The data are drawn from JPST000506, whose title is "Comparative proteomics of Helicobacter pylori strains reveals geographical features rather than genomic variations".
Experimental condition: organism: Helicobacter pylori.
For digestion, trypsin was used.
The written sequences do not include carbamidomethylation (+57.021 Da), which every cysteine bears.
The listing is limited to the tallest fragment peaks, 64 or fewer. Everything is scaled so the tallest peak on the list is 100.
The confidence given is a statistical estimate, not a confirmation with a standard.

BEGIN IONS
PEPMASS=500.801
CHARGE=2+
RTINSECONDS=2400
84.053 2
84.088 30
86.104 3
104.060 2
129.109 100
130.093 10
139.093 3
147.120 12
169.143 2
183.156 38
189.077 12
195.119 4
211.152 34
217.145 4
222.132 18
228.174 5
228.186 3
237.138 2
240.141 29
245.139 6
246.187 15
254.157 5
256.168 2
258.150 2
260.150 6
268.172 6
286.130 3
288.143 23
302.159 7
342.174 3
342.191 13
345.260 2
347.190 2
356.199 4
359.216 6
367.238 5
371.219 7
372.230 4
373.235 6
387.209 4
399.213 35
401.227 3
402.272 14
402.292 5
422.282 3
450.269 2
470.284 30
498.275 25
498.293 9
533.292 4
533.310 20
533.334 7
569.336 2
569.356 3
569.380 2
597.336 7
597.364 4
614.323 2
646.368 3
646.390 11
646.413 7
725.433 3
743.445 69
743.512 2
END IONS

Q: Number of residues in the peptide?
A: 9 residues in total.

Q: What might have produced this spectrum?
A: EKPLMGVVK
Probability: 0.98

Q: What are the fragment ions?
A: 372.230 is y7++, 402.272 is y4+, 450.269 is b4-H2O+, 533.310 is y5+, 646.390 is y6+, 743.445 is y7+

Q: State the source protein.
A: Co-chaperonin GroES (groES, P0A0R3, Helicobacter pylori), residues 33 to 41.